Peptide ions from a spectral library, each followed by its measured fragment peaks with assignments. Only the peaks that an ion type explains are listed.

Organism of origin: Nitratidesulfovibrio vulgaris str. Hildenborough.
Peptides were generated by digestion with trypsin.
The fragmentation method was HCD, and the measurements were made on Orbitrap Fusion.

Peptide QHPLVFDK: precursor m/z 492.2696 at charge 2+
'110.071','56' <Imm-H>
'120.081','185' <Imm-F>
'129.103','162' <y1-H2O+>
'130.087','81' <y1-NH3+>
'147.114','238' <y1+>
'183.150','43' <internal PL-CO>
'211.145','285' <internal PL>
'248.115','432' <b2-H2O+>
'249.099','881' <b2-NH3+>
'262.141','155' <y2+>
'266.125','69' <b2+>
'310.213','234' <internal PLV>
'409.209','395' <y3+>
'457.282','61' <internal PLVF>
'459.239','43' <b4-NH3+>
'483.266','167' <parent-H2O++>
'483.762','49' <parent-NH3++>
'508.278','209' <y4+>
'557.317','40' <b5-H2O+>
'558.311','42' <b5-NH3+>
'572.311','178' <internal PLVFD>
'621.359','61' <y5+>
'700.404','48' <y6-H2O+>
'718.418','999' <y6+>
'819.414','38' <b7-H2O+>
Reliability: confident

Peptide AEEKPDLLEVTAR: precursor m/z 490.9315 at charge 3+
'102.055','181' <Imm-E>
'158.093','29' <y1-NH3+>
'173.093','292' <a2+>
'175.120','202' <y1+>
'201.088','258' <b2+>
'229.130','55' <y2-NH3+>
'246.158','121' <y2+>
'326.173','152' <internal PDL>
'330.131','24' <b3+>
'330.179','26' <y3-NH3+>
'341.183','57' <internal KPD>
'347.205','452' <y3+>
'428.266','27' <y4-H2O+>
'439.261','34' <internal PDLL>
'446.274','669' <y4+>
'454.268','78' <internal KPDL>
'470.227','57' <internal EKPD>
'507.287','26' <y9++>
'557.308','143' <y5-H2O+>
'575.318','999' <y5+>
'670.308','161' <b6+>
'688.402','195' <y6+>
'755.399','65' <a7+>
'765.379','26' <b7-H2O+>
'783.392','459' <b7+>
'801.487','31' <y7+>
'896.476','113' <b8+>
'1013.568','237' <y9+>
'1025.516','55' <b9+>
Reliability: confident

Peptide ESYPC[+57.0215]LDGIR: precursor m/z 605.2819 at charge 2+
'136.076','631' <Imm-Y>
'175.119','57' <y1+>
'189.088','34' <a2+>
'199.072','83' <b2-H2O+>
'217.083','62' <b2+>
'230.096','34' <internal PC[+57.0215]-CO>
'258.092','69' <internal PC[+57.0215]>
'261.123','15' <internal YP>
'345.225','204' <y3+>
'362.135','49' <b3-H2O+>
'367.187','16' <y6++>
'371.178','12' <internal PC[+57.0215]L>
'415.715','627' <y7++>
'460.253','78' <y4+>
'486.203','17' <internal PC[+57.0215]LD>
'497.245','91' <y8++>
'573.337','147' <y5+>
'656.312','14' <internal PC[+57.0215]LDGI>
'733.370','237' <y6+>
'813.401','19' <y7-NH3+>
'830.423','999' <y7+>
'993.486','62' <y8+>
Reliability: confident

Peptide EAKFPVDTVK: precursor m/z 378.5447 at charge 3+
'120.081','272' <Imm-F>
'129.103','713' <y1-H2O+>
'130.087','268' <y1-NH3+>
'147.113','434' <y1+>
'246.182','177' <y2+>
'311.172','58' <b3-H2O+>
'329.694','49' <y6++>
'347.231','54' <y3+>
'444.249','84' <y4-H2O+>
'458.242','999' <b4-H2O+>
'462.258','367' <y4+>
'555.293','166' <b5-H2O+>
Reliability: confident

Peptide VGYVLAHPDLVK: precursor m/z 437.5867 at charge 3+
'110.072','473' <Imm-H>
'129.103','397' <a2+>
'130.087','266' <y1-NH3+>
'136.076','999' <Imm-Y>
'147.113','265' <y1+>
'157.098','134' <b2+>
'320.162','313' <b3+>
'322.189','265' <internal LAH>
'326.172','336' <internal PDL>
'354.706','111' <y6++>
'359.266','89' <y3+>
'425.242','250' <internal PDLV>
'571.349','889' <y5+>
'690.387','337' <y6-H2O+>
'708.407','290' <y6+>
'779.445','404' <y7+>
'892.523','162' <y8+>
'991.593','122' <y9+>
Reliability: confident